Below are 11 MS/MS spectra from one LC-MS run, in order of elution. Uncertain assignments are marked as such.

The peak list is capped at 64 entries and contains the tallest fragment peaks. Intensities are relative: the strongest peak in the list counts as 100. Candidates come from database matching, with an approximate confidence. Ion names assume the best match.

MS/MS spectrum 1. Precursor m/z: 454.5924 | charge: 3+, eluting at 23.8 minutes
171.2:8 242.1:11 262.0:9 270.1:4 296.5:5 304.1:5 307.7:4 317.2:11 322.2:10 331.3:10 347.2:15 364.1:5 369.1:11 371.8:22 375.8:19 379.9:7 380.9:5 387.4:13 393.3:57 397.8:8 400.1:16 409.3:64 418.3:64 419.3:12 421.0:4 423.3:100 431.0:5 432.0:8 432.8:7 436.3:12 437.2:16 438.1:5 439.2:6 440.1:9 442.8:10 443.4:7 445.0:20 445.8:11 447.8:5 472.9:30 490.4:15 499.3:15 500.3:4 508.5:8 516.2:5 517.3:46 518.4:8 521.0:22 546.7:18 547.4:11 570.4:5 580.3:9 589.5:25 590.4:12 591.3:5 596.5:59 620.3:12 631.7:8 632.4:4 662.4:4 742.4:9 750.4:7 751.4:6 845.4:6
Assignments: 347.2 = y3 +TAR, 418.3 = y4 +A, 517.3 = y5 +V, 742.4 = y8 +AT(-18.01)A, 371.8 = y8^2, 521.0 = y12^2, 589.5 = y13^2 +H, 393.3 = y13^3, 322.2 = b3 +ALH, 620.3 = b7, 845.4 = b10 +AT(-18.01)A, 423.3 = b10^2, 472.9 = b11^2 +V, 508.5 = b12^2 +A, 570.4 = y6-H2O, 447.8 = y10-H2O^2, 580.3 = y13-H2O^2, 304.1 = b3-H2O, 499.3 = b12-H2O^2 or y5-H2O, 419.3 = y4+i, 518.4 = y5+i
Best candidate: ALHGAAVAT(-18.01)AVATAR
Confidence: very likely
PTMs: dehydration on T9
Chemical formula: C59H100N20O17
Monoisotopic mass: 1360.7575 Da
Intensity explained: 50%
Backbone bonds with an ion: 6 of 14
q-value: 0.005
Organism: Mycobacterium tuberculosis
Observed mass: 1360.755 Da
Order not fixed by the main ion series: A1-L2, G4-V7, A8-A10, T13-R15

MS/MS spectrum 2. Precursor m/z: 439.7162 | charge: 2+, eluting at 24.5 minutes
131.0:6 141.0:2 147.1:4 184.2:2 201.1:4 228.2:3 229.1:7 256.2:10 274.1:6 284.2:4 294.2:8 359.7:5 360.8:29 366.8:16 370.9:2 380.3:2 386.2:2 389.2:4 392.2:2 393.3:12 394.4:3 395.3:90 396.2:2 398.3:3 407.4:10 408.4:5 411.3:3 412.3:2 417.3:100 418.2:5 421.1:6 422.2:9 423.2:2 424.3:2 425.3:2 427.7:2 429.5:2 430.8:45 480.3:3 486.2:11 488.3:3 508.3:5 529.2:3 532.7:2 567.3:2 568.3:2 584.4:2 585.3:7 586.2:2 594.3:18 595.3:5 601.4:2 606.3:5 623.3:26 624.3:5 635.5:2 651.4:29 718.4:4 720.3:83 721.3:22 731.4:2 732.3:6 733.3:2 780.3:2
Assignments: 147.1 = y1 +K, 294.2 = y2 +F, 393.3 = y3 +V, 508.3 = y4 +D, 623.3 = y5 +D, 720.3 = y6 +P, 360.8 = y6^2, 256.2 = b2 +(+57.02)-TP, 486.2 = b4 +DD, 585.3 = b5 +V, 732.3 = b6 +F, 606.3 = y5-NH3, 131.0 = a1, 228.2 = a2, 430.8 = prec-H2O^2, 394.4 = y3+i, 586.2 = b5+i, 624.3 = y5+i, 721.3 = y6+i, 733.3 = b6+i
Best candidate: (+57.02)-TPDDVFK
Confidence: very likely
PTMs: carbamidomethylation on the N-terminus
Chemical formula: C39H59N9O14
Monoisotopic mass: 877.4181 Da
Intensity explained: 43%
Backbone bonds with an ion: 6 of 6
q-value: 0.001
Organism: Mycobacterium tuberculosis
Observed mass: 877.418 Da
Order not fixed by the main ion series: none

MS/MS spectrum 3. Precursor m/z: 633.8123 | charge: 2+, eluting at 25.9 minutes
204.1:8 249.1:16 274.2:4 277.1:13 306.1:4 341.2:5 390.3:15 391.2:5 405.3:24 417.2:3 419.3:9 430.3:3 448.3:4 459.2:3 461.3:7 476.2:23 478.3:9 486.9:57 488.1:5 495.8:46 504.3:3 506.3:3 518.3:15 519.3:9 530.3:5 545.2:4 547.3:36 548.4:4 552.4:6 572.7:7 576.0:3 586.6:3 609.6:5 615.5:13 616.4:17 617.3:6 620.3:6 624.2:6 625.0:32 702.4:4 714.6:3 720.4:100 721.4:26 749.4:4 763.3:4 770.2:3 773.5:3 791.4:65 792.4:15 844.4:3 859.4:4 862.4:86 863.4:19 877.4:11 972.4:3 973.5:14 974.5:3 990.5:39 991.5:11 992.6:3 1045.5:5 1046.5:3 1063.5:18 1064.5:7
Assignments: 204.1 = y2 +GK, 390.3 = y3 +W, 461.3 = y4 +A, 518.3 = y5 +G, 720.4 = y7 +SN(+0.98), 791.4 = y8 +A, 862.4 = y9 +A, 990.5 = y10 +Q, 495.8 = y10^2, 552.4 = y11^2 +L, 277.1 = b2 +YL, 405.3 = b3 +Q, 476.2 = b4 +A, 547.3 = b5 +A, 749.4 = b7 +SN(+0.98), 877.4 = b9 +GA, 1063.5 = b10 +W, 702.4 = y7-H2O, 773.5 = y8-H2O, 844.4 = y9-H2O, 972.4 = y10-H2O, 973.5 = y10-NH3, 486.9 = y10-H2O^2, 459.2 = b4-NH3, 530.3 = b5-NH3, 616.4 = b6-H2O, 859.4 = b9-H2O, 1045.5 = b10-H2O, 249.1 = a2, 448.3 = a4, 625.0 = prec-H2O^2, 391.2 = y3+i, 548.4 = b5+i, 721.4 = y7+i, 792.4 = y8+i, 863.4 = y9+i, 974.5 = y10-NH3+i, 991.5 = y10+i, 1064.5 = b10+i
Best candidate: YLQAASN(+0.98)GAWGK
Confidence: near certain
PTMs: deamidation on N7
Chemical formula: C57H83N15O18
Monoisotopic mass: 1265.6041 Da
Intensity explained: 86%
Backbone bonds with an ion: 9 of 11
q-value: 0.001
Organism: Mycobacterium tuberculosis
Observed mass: 1265.610 Da
Order not fixed by the main ion series: S6-N7, G11-K12

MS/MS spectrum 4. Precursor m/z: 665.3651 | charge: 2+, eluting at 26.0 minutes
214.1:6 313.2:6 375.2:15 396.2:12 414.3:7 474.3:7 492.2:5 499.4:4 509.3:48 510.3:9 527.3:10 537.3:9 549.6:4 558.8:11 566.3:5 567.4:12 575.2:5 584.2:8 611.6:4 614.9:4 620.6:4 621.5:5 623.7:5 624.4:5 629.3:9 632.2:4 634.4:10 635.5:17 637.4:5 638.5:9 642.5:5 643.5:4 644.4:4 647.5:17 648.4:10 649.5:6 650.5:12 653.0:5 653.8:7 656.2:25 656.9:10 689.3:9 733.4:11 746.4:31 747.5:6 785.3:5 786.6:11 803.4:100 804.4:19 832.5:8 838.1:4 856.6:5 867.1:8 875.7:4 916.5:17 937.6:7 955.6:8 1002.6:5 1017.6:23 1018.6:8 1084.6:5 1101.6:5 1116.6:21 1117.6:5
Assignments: 375.2 = y3 +EAR, 474.3 = y4 +V, 575.2 = y5 +T, 689.3 = y6 +N, 746.4 = y7 +G, 803.4 = y8 +G, 916.5 = y9 +L, 1017.6 = y10 +T, 1116.6 = y11 +V, 558.8 = y11^2, 214.1 = b2 +(+57.02)-GV, 313.2 = b3 +V, 414.3 = b4 +T, 527.3 = b5 +L, 584.2 = b6 +G, 856.6 = b9 +GNT, 955.6 = b10 +V, 1084.6 = b11 +E, 785.3 = y8-H2O, 396.2 = b4-H2O, 566.3 = b6-H2O, 937.6 = b10-H2O, 499.4 = a5, 509.3 = b5-H2O or y10^2, 656.2 = prec-H2O^2, 747.5 = y7+i, 804.4 = y8+i, 1018.6 = y10+i, 1117.6 = y11+i
Best candidate: (+57.02)-GVVTLGGNTVEAR
Confidence: toss-up
Observed mass: 1328.716 Da

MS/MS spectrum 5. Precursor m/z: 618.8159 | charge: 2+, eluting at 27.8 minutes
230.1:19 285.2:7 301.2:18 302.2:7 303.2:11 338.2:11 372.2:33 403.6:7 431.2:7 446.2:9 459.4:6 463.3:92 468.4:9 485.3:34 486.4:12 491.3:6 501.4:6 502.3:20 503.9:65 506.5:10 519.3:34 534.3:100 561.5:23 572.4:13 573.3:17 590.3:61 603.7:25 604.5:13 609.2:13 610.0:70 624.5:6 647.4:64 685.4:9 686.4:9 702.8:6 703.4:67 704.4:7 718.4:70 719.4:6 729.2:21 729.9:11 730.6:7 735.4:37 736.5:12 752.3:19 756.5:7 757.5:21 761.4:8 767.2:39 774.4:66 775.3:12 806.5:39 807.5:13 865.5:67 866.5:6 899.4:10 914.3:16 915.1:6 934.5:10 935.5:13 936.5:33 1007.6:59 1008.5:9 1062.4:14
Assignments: 303.2 = y2 +QR, 463.3 = y3 +C(+57.02), 534.3 = y4 +A, 647.4 = y5 +L, 718.4 = y6 +A, 865.5 = y7 +F, 936.5 = y8 +A, 1007.6 = y9 +A, 230.1 = b2 +(+57.02)-TA, 301.2 = b3 +A, 372.2 = b4 +A, 519.3 = b5 +F, 590.3 = b6 +A, 703.4 = b7 +L, 774.4 = b8 +A, 934.5 = b9 +C(+57.02), 1062.4 = b10 +Q, 285.2 = y2-H2O, 446.2 = y3-NH3, 501.4 = b5-H2O, 685.4 = b7-H2O, 756.5 = b8-H2O, 491.3 = a5, 610.0 = prec-H2O^2, 704.4 = b7+i, 719.4 = y6+i, 775.3 = b8+i, 866.5 = y7+i, 1008.5 = y9+i
Best candidate: (+57.02)-TAAAFALAC(+57.02)QR
Confidence: toss-up
Observed mass: 1235.617 Da

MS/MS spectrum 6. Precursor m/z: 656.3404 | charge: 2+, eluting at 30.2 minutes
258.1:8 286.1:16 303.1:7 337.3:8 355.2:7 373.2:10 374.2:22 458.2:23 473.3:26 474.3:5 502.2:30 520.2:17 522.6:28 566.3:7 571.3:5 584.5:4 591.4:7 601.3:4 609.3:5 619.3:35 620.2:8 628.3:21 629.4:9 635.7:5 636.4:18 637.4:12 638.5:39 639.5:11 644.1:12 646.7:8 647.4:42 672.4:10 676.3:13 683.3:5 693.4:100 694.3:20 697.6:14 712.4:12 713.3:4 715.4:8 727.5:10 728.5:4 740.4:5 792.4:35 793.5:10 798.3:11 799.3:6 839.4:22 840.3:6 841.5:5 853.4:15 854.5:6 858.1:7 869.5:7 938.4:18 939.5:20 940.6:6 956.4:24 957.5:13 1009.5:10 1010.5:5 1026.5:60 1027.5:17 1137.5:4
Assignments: 303.1 = y2 +QR, 374.2 = y3 +A, 473.3 = y4 +V, 636.4 = y5 +Y, 693.4 = y6 +G, 792.4 = y7 +V, 939.5 = y8 +F, 1026.5 = y9 +S, 286.1 = b2 +(+57.02)-VE, 373.2 = b3 +S, 520.2 = b4 +F, 619.3 = b5 +V, 676.3 = b6 +G, 839.4 = b7 +Y, 938.4 = b8 +V, 1009.5 = b9 +A, 355.2 = b3-H2O, 502.2 = b4-H2O, 601.3 = b5-H2O, 258.1 = a2, 591.4 = a5, 647.4 = prec-H2O^2, 474.3 = y4+i, 620.2 = b5+i, 694.3 = y6+i, 793.5 = y7+i, 840.3 = b7+i, 940.6 = y8+i, 1010.5 = b9+i, 1027.5 = y9+i
Best candidate: (+57.02)-VESFVGYVAQR
Confidence: likely
Close rivals: VE(+57.02)SFVGYVAQR (long shot)
The doubt is over which residue is modified.
Observed mass: 1310.666 Da

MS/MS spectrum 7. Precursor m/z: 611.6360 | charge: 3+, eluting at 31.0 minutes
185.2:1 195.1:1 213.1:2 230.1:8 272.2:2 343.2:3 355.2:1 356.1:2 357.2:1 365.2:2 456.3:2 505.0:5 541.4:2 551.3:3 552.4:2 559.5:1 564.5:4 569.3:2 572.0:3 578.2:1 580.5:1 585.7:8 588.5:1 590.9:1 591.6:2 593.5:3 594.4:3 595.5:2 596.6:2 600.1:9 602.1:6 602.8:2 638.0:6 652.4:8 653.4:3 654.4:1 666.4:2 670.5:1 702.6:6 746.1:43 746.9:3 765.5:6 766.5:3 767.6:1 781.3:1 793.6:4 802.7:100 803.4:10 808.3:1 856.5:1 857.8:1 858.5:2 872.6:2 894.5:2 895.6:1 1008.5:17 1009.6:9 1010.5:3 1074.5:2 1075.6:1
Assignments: 272.2 = y2 +PR, 765.5 = y6, 564.5 = y10^2, 638.0 = y11^2 +F, 702.6 = y12^2 +E, 746.1 = y13^2 +S, 802.7 = y14^2 +L, 230.1 = b2 +TQ, 343.2 = b3 +L, 766.5 = y6+i
Best candidate: TQLSEFGFSAVAEH(+57.02)PR
Confidence: toss-up
Close rivals: TQLSEFGFSAVAE(+57.02)HPR (long shot)
The doubt is over which residue is modified.
Observed mass: 1831.886 Da

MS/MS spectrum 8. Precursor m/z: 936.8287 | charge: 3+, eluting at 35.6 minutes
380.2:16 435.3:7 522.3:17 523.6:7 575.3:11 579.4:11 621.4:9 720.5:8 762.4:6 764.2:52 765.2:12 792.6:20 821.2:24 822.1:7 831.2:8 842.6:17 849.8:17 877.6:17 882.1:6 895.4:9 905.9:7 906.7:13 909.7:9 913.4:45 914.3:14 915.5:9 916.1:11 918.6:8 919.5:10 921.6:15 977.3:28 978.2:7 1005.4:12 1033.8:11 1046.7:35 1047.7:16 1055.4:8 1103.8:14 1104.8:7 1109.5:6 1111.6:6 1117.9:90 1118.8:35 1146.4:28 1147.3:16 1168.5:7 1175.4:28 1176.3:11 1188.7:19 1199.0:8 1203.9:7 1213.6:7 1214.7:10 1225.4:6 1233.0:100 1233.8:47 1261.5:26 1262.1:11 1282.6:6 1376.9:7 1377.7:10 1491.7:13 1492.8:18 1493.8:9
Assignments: 522.3 = y4, 621.4 = y5 +V, 720.5 = y6 +V, 1046.7 = y10, 764.2 = y15^2, 821.2 = y16^2 +N, 877.6 = y17^2 +L, 1005.4 = y20^2 +IAA, 1117.9 = y22^2 +PQ, 1175.4 = y23^2 +D, 1233.0 = y24^2 +D, 575.3 = b4, 1055.4 = b9, 1168.5 = b10 +L, 1282.6 = b11 +N, 882.1 = b16^2, 895.4 = b7-H2O, 921.6 = b17-H2O^2, 913.4 = b7 or y18^2, 1047.7 = y10+i
Best candidate: (+57.02)-TWDDPQIAALNPGVNLPGTAVVPLHR
Confidence: long shot
Observed mass: 2807.464 Da

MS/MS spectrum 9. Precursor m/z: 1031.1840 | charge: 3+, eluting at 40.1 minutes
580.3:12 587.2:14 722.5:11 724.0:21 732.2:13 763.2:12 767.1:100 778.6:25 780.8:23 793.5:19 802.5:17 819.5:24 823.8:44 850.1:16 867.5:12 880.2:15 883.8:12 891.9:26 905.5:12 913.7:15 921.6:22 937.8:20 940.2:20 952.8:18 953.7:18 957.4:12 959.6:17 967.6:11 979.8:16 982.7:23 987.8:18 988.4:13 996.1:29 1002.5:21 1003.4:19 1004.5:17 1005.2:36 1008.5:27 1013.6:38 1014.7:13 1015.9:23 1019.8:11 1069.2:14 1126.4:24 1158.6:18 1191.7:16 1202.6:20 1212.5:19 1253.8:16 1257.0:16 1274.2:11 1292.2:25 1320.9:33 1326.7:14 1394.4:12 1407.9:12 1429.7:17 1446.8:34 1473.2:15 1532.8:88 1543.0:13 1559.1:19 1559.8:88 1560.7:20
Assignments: 580.3 = y6, 722.5 = y8 +AA, 793.5 = y9 +A, 921.6 = y10 +Q, 1532.8 = y16, 767.1 = y16^2, 823.8 = y17^2 +L, 880.2 = y18^2 +L, 1446.8 = b15, 1559.8 = b16 +L, 780.8 = b16^2, 1257.0 = b26^2, 1292.2 = b27^2 +A, 1394.4 = b29^2 +GF, 1473.2 = b31^2 +AS, 1158.6 = a13, 1212.5 = y25^2 or b25-H2O^2, 1320.9 = y14 or b28^2, 1429.7 = b15-NH3 or b30^2, 1560.7 = b16+i
Best candidate: GLGEAQLGNSSGN(+0.98)FLLPDAQSIQAAAAGFASK
Confidence: toss-up
Close rivals: GLGEAQLGN(+0.98)SSGNFLLPDAQSIQAAAAGFASK (long shot); GLGEAQ(+0.98)LGNSSGNFLLPDAQSIQAAAAGFASK (long shot)
The doubt is over which residue is modified.
Organism: Mycobacterium tuberculosis
Observed mass: 3090.530 Da

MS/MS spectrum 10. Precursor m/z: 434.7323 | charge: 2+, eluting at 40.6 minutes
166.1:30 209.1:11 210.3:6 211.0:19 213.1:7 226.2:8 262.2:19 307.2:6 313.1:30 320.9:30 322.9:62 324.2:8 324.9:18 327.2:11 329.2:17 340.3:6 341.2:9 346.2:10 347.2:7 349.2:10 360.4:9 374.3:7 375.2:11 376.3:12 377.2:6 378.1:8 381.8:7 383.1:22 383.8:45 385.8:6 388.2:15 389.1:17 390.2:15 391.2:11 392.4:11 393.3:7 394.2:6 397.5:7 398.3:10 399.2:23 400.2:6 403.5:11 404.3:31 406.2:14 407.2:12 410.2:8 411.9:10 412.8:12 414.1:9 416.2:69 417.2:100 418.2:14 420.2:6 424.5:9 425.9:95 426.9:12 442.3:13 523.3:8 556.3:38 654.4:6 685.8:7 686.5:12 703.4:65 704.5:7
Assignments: 166.1 = y1 +F, 313.1 = y2 +F, 654.4 = y5 +NIN, 329.2 = b3 +TLN, 442.3 = b4 +I, 556.3 = b5 +N, 703.4 = b6 +F, 410.2 = y3-NH3, 523.3 = y4-NH3, 425.9 = prec-H2O^2, 704.5 = b6+i
Best candidate: TLNINFF
Confidence: very likely
PTMs: none
Chemical formula: C42H61N9O11
Monoisotopic mass: 867.4491 Da
Intensity explained: 27%
Backbone bonds with an ion: 5 of 6
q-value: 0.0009
Organism: Mycobacterium tuberculosis
Observed mass: 867.450 Da
Order not fixed by the main ion series: T1-L2

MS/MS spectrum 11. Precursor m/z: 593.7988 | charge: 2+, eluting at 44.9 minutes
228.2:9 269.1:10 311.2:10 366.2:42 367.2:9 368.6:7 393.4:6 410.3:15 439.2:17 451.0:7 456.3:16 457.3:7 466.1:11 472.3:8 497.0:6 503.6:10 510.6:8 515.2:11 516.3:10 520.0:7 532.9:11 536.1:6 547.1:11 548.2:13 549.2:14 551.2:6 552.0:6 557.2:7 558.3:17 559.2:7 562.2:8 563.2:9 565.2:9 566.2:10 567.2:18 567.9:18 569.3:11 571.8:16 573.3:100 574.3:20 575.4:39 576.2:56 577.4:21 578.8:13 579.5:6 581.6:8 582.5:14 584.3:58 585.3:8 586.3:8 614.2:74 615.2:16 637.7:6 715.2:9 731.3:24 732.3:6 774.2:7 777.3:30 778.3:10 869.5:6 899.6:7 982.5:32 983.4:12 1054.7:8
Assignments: 573.3 = y5, 777.3 = y7 +GF, 311.2 = b2 +YF, 410.3 = b3 +V, 614.2 = b5 +GF, 869.5 = b8 +GPT, 982.5 = b9 +L, 439.2 = a4, 574.3 = y5+i, 615.2 = b5+i, 778.3 = y7+i, 983.4 = b9+i
Best candidate: YFVGFGPTLW
Confidence: near certain
PTMs: none
Chemical formula: C62H79N11O13
Monoisotopic mass: 1185.5859 Da
Intensity explained: 33%
Backbone bonds with an ion: 5 of 9
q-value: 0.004
Organism: Mycobacterium tuberculosis
Observed mass: 1185.583 Da
Order not fixed by the main ion series: Y1-F2, G4-F5, G6-T8

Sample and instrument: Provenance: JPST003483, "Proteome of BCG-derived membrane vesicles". Organism: Mycobacterium tuberculosis variant bovis BCG. Enzyme used for proteolysis: trypsin. The experiment used LTQ Orbitrap Velos Pro as its mass spectrometer. Fragment masses are of low resolution, good to about 0.5 m/z.